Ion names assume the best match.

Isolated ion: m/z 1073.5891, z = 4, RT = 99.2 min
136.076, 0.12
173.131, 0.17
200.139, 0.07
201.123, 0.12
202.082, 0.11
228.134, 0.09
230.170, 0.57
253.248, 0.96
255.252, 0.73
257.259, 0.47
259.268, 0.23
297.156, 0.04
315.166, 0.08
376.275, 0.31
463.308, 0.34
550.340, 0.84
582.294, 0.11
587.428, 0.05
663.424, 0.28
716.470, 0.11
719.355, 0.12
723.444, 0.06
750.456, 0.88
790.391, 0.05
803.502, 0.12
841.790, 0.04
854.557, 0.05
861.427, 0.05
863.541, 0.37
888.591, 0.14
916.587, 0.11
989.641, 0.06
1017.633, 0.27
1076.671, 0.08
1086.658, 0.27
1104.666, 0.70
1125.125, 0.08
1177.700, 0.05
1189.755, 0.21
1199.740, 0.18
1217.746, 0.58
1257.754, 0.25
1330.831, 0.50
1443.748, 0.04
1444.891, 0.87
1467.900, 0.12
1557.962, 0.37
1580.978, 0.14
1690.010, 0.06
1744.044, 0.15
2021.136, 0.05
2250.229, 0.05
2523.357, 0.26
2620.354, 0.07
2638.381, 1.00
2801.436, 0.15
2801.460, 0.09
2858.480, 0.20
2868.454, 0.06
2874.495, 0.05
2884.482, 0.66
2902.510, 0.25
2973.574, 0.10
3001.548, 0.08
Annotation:
376.275: y1 +K[+229.1629]
463.308: y2 +S
550.340: y3 +S
663.424: y4 +I
750.456: y5 +S
863.541: y6 +I
1177.700: y9 +SNL
587.428: b1 +[+229.1629]-K[+229.1629]
716.470: b2 +E
803.502: b3 +S
916.587: b4 +L
1017.633: b5 +T
1104.666: b6 +S
1217.746: b7 +L
1330.831: b8 +L
1557.962: b10 +NL
2523.357: b18
841.790: b18+++
2638.381: b19 +D
2801.436: b20 +Y
2902.510: b21 +T
3001.548: b22 +V
1086.658: b6-H2O
1199.740: b7-H2O
2620.354: b19-H2O
2884.482: b21-H2O
888.591: a4
989.641: a5
1076.671: a6
1189.755: a7
2874.495: a21
2973.574: a22
200.139: internal-LN-CO
201.123: internal-SL
202.082: internal-SN
228.134: internal-LN
297.156: internal-LSN-H2O
315.166: internal-LSN
136.076: immonium Y
230.170: intact tag
Proposed sequence: [+229.1629]-K[+229.1629]ESLTSLLNLMAAYREEDDYTVLSNLISISSK[+229.1629]
Chance of being right: 99%
Monoisotopic mass: 4290.3277 Da; Share of listed intensity explained: 67%; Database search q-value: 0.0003; Residues whose order the peaks leave open: N9-L10, M11-D18, S24-L26

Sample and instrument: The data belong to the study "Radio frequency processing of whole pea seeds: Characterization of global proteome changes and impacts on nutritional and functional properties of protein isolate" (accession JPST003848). The sample originates from Lathyrus oleraceus subsp. oleraceus. The sample: material: seed protein isolate. The digest was prepared with trypsin. Mass spectrometer: Q Exactive.